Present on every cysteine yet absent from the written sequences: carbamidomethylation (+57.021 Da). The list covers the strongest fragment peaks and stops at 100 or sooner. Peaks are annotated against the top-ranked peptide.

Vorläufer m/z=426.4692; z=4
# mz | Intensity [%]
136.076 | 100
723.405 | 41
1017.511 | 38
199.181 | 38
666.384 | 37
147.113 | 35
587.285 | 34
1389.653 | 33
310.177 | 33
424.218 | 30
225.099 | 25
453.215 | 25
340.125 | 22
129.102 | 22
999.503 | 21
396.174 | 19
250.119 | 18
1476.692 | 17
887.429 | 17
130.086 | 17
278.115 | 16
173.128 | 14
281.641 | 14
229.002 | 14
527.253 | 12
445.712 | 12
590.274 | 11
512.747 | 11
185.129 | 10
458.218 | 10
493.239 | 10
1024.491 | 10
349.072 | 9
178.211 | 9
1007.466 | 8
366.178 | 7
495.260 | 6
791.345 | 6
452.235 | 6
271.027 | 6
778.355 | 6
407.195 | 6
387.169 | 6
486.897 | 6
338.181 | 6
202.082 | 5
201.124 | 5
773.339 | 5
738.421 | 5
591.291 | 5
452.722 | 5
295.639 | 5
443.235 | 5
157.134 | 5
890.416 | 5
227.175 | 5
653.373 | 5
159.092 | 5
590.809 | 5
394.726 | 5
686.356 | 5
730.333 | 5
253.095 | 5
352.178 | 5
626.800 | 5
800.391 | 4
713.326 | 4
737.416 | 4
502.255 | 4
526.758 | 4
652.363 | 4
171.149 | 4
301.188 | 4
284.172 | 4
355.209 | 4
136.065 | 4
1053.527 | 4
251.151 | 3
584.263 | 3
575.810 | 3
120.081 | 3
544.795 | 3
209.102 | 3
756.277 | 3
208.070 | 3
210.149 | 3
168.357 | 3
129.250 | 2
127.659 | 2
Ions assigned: 129.102: y1-H2O, 130.086: y1-NH3, 136.076: Imm-Y, 147.113: y1, 173.128: internal IS-CO, 199.181: a2, 201.124: internal IS, 202.082: internal SN, 225.099: internal SH, 227.175: b2, 250.119: internal YN-CO, 251.151: internal IH, 253.095: internal HD, 278.115: internal YN, 310.177: y2, 338.181: internal ISH, 340.125: internal SHD, 366.178: internal HDI, 407.195: y3-NH3, 424.218: y3, 443.235: b8-H2O++, 452.235: b8++, 512.747: y8++, 587.285: y4, 626.800: y10++, 686.356: y5, 730.333: y12-NH3++, 800.391: y6, 887.429: y7, 999.503: b9-H2O, 1007.466: y8-NH3, 1017.511: b9, 1024.491: y8, 1389.653: y11, 1476.692: y12
Peptide call: LISHDIHSNVYNYK, probability 99%
PTMs: none; Formula: C77H115N21O23; Calculated monoisotopic mass: 1701.8475 Da; Backbone bonds with an ion: 11 of 13; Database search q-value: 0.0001; Protein: 60S ribosomal export protein NMD3 (LOC113500737, A0A7E5W9V3); Protein positions: 227-240; Protein's organism: Trichoplusia ni; Order not shown by the fragments: D5-I6

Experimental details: Species in the dataset: Spodoptera frugiperda and Trichoplusia ni. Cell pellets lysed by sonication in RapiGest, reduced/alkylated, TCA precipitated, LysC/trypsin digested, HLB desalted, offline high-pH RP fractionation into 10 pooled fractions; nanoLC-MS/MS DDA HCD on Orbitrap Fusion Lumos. Conditions of this sample: strain: High Five; material: cells; extract: tryptic peptides, high pH reversed-phase prefractionated; method: MaxQuant Andromeda peak list, HCD FTMS. The protease here was trypsin. Peaks come from MaxQuant's processed lists, in which most multiply charged fragments are given as 1+.